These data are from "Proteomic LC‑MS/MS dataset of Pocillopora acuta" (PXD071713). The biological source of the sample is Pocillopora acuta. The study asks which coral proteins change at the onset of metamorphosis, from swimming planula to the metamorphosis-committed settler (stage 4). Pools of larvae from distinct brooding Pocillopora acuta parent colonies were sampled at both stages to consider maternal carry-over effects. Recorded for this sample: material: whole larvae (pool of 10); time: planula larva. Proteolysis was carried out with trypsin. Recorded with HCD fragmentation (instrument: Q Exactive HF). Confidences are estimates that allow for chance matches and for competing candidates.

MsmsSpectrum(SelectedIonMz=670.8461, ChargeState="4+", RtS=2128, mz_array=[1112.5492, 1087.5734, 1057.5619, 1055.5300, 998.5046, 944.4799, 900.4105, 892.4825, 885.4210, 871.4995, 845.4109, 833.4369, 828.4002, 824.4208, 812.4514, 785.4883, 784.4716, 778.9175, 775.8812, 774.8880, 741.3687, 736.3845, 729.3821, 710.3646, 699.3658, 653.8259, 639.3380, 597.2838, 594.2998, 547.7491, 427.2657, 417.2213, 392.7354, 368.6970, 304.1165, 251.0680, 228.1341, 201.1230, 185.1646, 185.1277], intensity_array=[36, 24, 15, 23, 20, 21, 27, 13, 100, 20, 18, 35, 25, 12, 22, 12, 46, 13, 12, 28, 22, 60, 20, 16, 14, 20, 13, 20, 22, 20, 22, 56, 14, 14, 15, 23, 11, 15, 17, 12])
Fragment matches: y7^2 = 368.6970; y8^2 = 417.2213; b9^2 = 547.7491; b10^2 = 597.2838; y6 = 639.3380; b11^2 = 653.8259; b12^2 = 710.3646; y7 = 736.3845; b13^2 = 774.8880; b14^2 = 824.4208; y8 = 833.4369
Best candidate: YAHLDEDLHVLIEVEAPPGQAHAR (confidence 90%)
Chemical formula: C119H182N34O37
Share of listed intensity explained: 31%
Backbone bonds with an ion: 9 of 23
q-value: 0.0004
Observed mass: 2679.355 Da
Order not fixed by the main ion series: Y1-H9, E15-A16, G19-R24